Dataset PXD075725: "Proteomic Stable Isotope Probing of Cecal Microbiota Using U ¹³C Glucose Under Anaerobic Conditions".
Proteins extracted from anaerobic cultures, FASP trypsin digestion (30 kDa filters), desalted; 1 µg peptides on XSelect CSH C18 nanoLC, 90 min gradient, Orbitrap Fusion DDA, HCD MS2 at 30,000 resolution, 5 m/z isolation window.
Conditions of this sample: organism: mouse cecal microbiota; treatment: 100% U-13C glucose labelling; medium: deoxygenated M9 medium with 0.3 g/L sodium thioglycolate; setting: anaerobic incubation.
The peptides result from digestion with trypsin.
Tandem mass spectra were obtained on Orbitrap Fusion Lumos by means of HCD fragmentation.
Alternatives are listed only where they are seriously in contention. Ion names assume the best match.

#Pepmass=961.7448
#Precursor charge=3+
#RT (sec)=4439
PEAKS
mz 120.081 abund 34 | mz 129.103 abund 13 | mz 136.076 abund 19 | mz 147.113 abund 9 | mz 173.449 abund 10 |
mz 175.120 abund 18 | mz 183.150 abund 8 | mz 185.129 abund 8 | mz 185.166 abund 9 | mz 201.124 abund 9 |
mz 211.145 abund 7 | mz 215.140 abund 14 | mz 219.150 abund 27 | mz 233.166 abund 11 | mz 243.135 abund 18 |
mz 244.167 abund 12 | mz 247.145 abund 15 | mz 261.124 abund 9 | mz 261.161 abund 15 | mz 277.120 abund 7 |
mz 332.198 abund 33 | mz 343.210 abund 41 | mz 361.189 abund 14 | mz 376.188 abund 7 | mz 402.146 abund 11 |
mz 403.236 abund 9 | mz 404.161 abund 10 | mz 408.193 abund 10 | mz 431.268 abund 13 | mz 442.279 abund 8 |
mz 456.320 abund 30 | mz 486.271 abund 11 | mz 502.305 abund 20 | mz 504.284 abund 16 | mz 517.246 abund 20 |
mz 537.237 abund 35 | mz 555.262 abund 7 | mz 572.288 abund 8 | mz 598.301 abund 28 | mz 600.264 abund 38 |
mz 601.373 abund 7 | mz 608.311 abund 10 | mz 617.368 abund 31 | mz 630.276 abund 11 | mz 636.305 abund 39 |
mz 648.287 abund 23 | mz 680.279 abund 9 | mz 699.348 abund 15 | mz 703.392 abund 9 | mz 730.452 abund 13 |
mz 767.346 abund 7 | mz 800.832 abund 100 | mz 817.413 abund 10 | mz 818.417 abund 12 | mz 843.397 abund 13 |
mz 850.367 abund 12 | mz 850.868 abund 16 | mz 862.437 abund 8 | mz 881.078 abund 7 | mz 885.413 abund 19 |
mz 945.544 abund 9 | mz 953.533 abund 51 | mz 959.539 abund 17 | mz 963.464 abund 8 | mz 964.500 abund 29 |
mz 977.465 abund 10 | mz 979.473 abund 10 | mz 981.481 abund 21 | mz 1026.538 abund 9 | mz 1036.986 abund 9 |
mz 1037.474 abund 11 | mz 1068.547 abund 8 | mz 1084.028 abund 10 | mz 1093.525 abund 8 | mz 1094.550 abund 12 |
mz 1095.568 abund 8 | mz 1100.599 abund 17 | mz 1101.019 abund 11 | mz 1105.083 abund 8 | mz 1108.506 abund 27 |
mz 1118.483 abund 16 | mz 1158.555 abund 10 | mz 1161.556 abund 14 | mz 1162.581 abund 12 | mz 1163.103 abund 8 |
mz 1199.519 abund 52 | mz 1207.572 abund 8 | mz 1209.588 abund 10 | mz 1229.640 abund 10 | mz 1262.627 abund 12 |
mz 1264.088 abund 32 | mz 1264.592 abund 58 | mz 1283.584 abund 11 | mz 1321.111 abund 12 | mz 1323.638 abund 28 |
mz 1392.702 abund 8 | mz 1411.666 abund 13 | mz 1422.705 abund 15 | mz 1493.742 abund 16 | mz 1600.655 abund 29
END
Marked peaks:
y_1: 175.120
y_4: 598.301
y_5: 699.348
y_7: 885.413
y_10: 1199.519
y_10++: 600.264
y_11++: 680.279
y_14: 1600.655
y_14++: 800.832
y_15++: 850.367
y_19++: 1118.483
b_4: 404.161
b_5: 517.246
b_6: 648.287
b_11: 1283.584
b_6-H2O: 630.276
FEV internal: 376.188
PGSC(cam) internal: 402.146
PYF internal: 408.193
PYFE internal: 537.237
PYFEV internal: 636.305
imm F: 120.081
imm Y: 136.076
y_15++ isotope: 850.868
Interpretation: GSQMLMPYFEVPGSC(cam)PGC(cam)GETPYYR (strong)
Modified residues: carbamidomethylation on C15 and carbamidomethylation on C18
Elemental formula: C126H183N31O39S4
Theoretical neutral mass: 2882.2172 Da
Explained intensity: 35%
Bond coverage: 11 of 24
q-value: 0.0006